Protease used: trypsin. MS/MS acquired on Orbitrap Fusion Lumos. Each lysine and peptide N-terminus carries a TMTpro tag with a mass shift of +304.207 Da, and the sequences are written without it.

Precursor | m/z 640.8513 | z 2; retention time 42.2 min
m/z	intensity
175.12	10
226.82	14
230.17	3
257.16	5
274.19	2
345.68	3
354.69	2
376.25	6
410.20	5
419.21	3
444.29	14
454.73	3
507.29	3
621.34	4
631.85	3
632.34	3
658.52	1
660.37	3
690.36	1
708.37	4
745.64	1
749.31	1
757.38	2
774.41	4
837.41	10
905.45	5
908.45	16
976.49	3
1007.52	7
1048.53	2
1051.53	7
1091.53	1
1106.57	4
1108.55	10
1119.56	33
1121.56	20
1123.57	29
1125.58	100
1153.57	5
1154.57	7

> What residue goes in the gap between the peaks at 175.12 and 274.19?
The difference is 99.07, which corresponds to valine (V), residue mass 99.07.

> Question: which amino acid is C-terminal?
Residue: arginine (R).

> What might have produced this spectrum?
AMNSEAVVR (99%)

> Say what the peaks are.
175.12 (y1), 257.16 (y2-17), 274.19 (y2), 376.25 (b1), 444.29 (y4), 507.29 (b2), 621.34 (b3), 631.85 (precursor-18^2), 632.34 (precursor-17^2), 660.37 (y6), 690.36 (b4-18), 708.37 (b4), 757.38 (y7-17), 774.41 (y7), 837.41 (b5), 905.45 (y8), 908.45 (b6), 1007.52 (b7), 1106.57 (b8)